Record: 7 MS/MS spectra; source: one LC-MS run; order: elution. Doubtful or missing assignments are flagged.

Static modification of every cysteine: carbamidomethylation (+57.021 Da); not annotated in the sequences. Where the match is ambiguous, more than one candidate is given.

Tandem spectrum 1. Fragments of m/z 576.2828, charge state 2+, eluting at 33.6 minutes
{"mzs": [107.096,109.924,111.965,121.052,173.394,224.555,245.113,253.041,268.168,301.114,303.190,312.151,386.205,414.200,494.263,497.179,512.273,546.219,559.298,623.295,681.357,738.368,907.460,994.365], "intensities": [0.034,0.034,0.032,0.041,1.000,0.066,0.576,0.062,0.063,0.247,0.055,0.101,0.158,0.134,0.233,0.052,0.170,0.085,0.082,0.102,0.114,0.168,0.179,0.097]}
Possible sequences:
  GENIPEPGIPE - 85%
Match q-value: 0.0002; Organism: Ferrimicrobium acidiphilum
Peak identities:
245.113: y2
512.273: y5
738.368: y7
301.114: b3
414.200: b4
907.460: b9
494.263: y5-H2O
386.205: a4
268.168: int. PGI

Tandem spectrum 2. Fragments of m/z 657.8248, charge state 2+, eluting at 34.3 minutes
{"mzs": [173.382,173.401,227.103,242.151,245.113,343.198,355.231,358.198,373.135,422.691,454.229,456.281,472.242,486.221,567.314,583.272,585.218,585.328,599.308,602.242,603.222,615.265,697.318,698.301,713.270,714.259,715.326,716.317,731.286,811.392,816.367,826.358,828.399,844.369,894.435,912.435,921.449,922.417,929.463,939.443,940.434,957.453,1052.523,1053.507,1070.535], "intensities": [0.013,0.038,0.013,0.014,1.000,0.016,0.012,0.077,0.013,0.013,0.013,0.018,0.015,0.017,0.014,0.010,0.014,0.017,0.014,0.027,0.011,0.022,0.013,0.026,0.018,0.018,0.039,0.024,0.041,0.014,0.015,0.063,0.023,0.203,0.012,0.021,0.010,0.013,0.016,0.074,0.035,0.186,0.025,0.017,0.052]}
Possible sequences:
  IEDQETGAILPE - 99%
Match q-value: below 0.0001; Organism: Ferrimicrobium acidiphilum
Peak identities:
245.113: y2
358.198: y3
486.221: b4
615.265: b5
716.317: b6
844.369: b8
957.453: b9
1070.535: b10
227.103: y2-H2O
698.301: b6-H2O
826.358: b8-H2O
939.443: b9-H2O
940.434: b9-NH3
1052.523: b10-H2O
1053.507: b10-NH3
929.463: a9
242.151: int. GAI
343.198: int. TGAI
355.231: int. GAIL
373.135: int. EDQ

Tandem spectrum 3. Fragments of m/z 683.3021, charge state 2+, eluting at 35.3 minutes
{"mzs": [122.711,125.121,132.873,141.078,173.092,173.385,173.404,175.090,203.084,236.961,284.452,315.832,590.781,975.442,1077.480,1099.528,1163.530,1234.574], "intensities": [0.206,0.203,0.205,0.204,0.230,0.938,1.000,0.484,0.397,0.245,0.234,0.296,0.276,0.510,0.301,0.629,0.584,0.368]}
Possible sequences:
  MASTGYM(ox)AGFWK - 70%
  MASTGYMAGFW(ox)K - 10%
Too few site-determining ions to place the modification firmly.
Peak identities for the first candidate:
975.442: y8
1163.530: y10
1234.574: y11
203.084: b2
1099.528: y10-CH4SO
175.090: a2

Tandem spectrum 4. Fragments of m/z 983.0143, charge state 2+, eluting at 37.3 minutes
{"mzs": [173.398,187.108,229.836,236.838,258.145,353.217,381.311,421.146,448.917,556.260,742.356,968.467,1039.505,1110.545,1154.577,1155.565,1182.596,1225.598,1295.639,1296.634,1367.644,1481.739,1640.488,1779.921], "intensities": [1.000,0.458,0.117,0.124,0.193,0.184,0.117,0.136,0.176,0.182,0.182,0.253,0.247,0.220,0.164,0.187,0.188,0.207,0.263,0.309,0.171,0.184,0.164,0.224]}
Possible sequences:
  AVSLLNAAAGNGIAHTM(ox)VAPA - 85%
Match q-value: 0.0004; Organism: Ferrimicrobium acidiphilum
Peak identities:
187.108: y2
742.356: y7
1154.577: y12
1225.598: y13
1296.634: y14
1481.739: y16
258.145: b3
353.217: b4-H2O

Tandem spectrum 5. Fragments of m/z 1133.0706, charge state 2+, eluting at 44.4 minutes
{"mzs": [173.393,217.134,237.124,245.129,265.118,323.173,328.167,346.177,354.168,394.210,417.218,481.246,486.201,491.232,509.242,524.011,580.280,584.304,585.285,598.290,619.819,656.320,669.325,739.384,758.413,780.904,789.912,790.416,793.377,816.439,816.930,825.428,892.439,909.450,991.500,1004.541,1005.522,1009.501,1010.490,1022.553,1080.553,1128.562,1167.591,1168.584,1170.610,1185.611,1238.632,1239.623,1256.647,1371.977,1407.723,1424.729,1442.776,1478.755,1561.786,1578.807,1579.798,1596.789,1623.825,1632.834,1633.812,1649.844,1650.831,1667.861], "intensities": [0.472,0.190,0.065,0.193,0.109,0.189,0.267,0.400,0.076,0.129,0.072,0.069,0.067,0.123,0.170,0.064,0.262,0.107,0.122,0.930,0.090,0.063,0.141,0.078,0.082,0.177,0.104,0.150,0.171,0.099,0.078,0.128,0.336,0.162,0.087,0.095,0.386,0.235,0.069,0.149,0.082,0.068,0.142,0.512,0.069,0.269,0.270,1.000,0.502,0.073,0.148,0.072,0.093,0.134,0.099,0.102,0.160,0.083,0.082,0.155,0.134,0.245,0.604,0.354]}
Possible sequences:
  QPGGYVAHVLYAPAATAPFTYA - 90%
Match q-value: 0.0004; Organism: Ferrimicrobium acidiphilum
Peak identities:
354.168: y3
598.290: y5
669.325: y6
1009.501: y10
1080.553: y11
909.450: b9
1022.553: b10
1185.611: b11
1256.647: b12
1424.729: b14
1667.861: b17
580.280: y5-H2O
991.500: y10-H2O
486.201: b5-NH3
793.377: b8-NH3
892.439: b9-NH3
1004.541: b10-H2O
1005.522: b10-NH3
1167.591: b11-H2O
1168.584: b11-NH3
584.304: b11-H2O++
1238.632: b12-H2O
1239.623: b12-NH3
619.819: b12-H2O++
1407.723: b14-NH3
1478.755: b15-NH3
739.384: b15-H2O++
1578.807: b16-H2O
1579.798: b16-NH3
789.912: b16-H2O++
1649.844: b17-H2O
1650.831: b17-NH3
825.428: b17-H2O++
217.134: int. PF-CO
237.124: int. TY-CO
245.129: int. PF
265.118: int. TY
328.167: int. PFT-H2O
346.177: int. PFT
417.218: int. TAPF
509.242: int. PFTY
790.416: b16-H2O++ M+1

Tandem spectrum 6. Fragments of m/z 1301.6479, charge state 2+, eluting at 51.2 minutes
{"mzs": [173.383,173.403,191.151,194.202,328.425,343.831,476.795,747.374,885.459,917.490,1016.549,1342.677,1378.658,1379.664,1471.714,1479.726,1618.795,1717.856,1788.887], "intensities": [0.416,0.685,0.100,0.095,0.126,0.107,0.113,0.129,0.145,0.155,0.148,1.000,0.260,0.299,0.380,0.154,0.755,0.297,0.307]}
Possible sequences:
  ILDGTQWAVFEPNDVGLWEGVTR - 90%
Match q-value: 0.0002; Organism: Ferrimicrobium acidiphilum
Peak identities:
747.374: y6
917.490: y8
1016.549: y9
1342.677: y12
1618.795: y14
1717.856: y15
1788.887: y16
885.459: b8
1471.714: b13

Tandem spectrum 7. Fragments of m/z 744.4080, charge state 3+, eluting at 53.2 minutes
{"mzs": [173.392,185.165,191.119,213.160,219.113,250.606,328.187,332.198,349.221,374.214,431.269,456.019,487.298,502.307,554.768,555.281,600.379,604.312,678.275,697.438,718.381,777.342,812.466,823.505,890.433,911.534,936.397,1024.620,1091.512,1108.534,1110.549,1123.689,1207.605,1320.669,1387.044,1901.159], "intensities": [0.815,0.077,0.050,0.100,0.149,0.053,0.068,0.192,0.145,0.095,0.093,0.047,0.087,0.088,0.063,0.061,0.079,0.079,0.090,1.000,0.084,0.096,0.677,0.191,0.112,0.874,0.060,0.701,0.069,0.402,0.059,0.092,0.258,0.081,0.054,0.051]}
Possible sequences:
  FAIVASEFNQ(deam)VIVDPLLAGAR - 60%
  FAIVASEFN(deam)QVIVDPLLAGAR - 35%
Too few site-determining ions to place the modification firmly.
Organism: Ferrimicrobium acidiphilum
Peak identities for the first candidate:
374.214: y4
487.298: y5
600.379: y6
697.438: y7
349.221: y7++
812.466: y8
911.534: y9
1024.620: y10
1123.689: y11
219.113: b2
332.198: b3
431.269: b4
502.307: b5
718.381: b7
1108.534: b10
1207.605: b11
1091.512: b10-NH3
191.119: a2
185.165: int. IV-CO
213.160: int. IV
328.187: int. IVD

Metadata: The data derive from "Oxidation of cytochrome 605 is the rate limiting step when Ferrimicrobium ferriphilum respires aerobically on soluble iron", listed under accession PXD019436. Derived from Ferrimicrobium acidiphilum DSM 19497. Sample conditions: run type: fraction series; strain: DSM 19497; material: cells; fraction: basic reverse phase fraction 02. The digestion used trypsin. The instrument in this experiment was Orbitrap Fusion; ions were fragmented by HCD.